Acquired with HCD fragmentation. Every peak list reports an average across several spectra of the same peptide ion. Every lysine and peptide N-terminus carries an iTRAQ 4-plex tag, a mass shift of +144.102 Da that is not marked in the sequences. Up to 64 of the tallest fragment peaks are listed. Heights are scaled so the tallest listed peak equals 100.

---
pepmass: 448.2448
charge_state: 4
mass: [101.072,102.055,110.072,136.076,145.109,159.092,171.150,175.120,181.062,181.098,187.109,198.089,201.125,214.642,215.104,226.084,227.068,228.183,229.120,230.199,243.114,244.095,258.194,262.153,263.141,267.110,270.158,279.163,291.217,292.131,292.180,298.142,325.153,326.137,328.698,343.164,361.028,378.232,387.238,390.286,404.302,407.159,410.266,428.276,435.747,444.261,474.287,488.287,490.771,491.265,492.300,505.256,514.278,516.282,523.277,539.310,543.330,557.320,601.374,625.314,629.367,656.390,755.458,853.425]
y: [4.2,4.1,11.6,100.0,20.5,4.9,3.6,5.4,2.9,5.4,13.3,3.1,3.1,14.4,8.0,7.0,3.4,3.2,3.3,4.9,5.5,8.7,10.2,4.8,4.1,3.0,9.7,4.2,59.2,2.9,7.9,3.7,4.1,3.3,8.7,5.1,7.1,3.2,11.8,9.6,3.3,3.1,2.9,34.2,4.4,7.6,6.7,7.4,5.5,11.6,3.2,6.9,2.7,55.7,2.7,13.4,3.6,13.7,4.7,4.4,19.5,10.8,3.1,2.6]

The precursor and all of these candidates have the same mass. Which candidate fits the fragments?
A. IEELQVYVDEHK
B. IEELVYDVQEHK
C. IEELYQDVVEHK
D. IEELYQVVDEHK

The answer is C. Number of matched b and y ions: 9 for A, 10 for B, 14 for C and 10 for D.

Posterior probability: 0.99
Assignments: 291.217 y1+ +K; 428.276 y2+ +H; 214.642 y2++; 557.320 y3+ +E; 279.163 y3++; 656.390 y4+ +V; 328.698 y4++; 755.458 y5+ +V; 378.232 y5++; 435.747 y6++ +D; 258.194 b1+ +I; 387.238 b2+ +E; 516.282 b3+ +E; 629.367 b4+ +L; 410.266 y2-H2O+; 539.310 y3-H2O+; 270.158 y3-H2O++; 490.771 y7-H2O++; 491.265 y7-NH3++; 230.199 a1+; 488.287 a3+; 601.374 a4+; 187.109 internal DV-CO; 201.125 internal VE-CO; 215.104 internal DV; 229.120 internal VE; 244.095 internal QD; 267.110 internal EH; 292.131 internal YQ; 343.164 internal QDV; 407.159 internal YQD; 101.072 immonium Q; 102.055 immonium E; 110.072 immonium H; 136.076 immonium Y; 145.109 intact tag